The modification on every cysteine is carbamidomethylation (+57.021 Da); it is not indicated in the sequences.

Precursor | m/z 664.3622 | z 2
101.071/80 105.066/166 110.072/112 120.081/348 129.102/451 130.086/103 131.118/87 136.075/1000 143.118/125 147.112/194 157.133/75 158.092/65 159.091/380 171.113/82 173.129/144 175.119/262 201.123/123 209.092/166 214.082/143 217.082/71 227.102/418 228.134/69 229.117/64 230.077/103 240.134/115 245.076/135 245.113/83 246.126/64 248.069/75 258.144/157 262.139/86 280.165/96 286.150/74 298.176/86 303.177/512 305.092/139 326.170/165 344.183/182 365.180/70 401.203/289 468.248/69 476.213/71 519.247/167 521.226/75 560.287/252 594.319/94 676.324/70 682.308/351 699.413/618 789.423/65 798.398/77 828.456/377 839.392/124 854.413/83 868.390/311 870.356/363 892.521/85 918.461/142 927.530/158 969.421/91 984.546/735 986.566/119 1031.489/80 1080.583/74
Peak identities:
| m/z | ion |
|---|---|
| 175.12 | y1 +R |
| 699.41 | y6 |
| 828.46 | y7 +E |
| 927.53 | y8 +V |
| 984.55 | y9 +G |
| 245.11 | b2 +[Acetyl]-TT |
| 344.18 | b3 +V |
| 401.20 | b4 +G |
| 158.09 | y1-17 |
| 227.10 | b2-18 |
| 326.17 | b3-18 |
| 240.13 | internal-TVG-18 |
| 258.14 | internal-TVG |
| 101.07 | Imm-Q |
Peptide call: [Acetyl]-TTVGVEPVQVTR [high, 99%]
Modifications: acetylation on the N-terminus; Molecular formula: C57H98N16O20; Theoretical neutral mass: 1326.7143 Da; Precursor mass error: -3.4 ppm; Cleavages seen: 6 of 11; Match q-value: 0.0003; Protein: TEPP protein (DPMN_179764, A0A9D4IMH1)

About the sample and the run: Origin (species): Dreissena rostriformis bugensis. Sample conditions: material: digestive gland. Proteolytic enzyme: trypsin. MS used: Q Exactive HF-X.